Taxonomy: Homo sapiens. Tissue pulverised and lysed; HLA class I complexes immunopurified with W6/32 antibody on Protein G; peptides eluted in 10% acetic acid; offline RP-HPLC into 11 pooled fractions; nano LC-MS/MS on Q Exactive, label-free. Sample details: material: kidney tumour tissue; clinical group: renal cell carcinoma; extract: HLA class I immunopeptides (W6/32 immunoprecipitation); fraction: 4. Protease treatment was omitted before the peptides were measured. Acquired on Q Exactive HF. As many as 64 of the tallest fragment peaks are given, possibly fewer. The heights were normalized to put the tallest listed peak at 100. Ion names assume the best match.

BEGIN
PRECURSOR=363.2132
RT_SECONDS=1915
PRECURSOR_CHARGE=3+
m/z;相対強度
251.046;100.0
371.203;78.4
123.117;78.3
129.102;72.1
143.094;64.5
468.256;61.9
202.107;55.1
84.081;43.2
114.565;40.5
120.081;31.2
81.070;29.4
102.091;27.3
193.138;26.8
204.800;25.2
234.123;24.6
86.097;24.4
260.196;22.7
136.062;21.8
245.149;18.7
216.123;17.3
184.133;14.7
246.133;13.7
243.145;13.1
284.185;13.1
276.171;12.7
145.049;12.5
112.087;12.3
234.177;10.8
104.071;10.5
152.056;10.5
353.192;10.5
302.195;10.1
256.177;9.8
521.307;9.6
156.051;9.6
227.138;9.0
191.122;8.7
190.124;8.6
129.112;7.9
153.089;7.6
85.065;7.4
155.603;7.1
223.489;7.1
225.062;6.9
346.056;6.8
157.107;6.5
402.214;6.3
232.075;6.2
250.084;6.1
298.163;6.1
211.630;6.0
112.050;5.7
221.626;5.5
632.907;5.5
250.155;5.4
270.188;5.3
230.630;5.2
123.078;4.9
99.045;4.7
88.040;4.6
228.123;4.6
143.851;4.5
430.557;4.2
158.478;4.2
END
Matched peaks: y2 260.196 | y4 521.307 | b2 256.177 | b3 371.203 | b4 468.256 | b2-NH3++ 120.081 | b3-H2O 353.192 | a1 129.112 | immonium K-NH3 84.081 | immonium L/I 86.097 | immonium D 88.040 | immonium R-NH3 112.087
Ranked matches: {"RVDPVNFKL": 0.98}
Chemical formula: C50H82N14O13
Calculated mass: 1086.6186 Da
Explained intensity: 26%
Backbone bonds with an ion: 5 of 8
Residues whose order the peaks leave open: R1-V2, N6-F7, K8-L9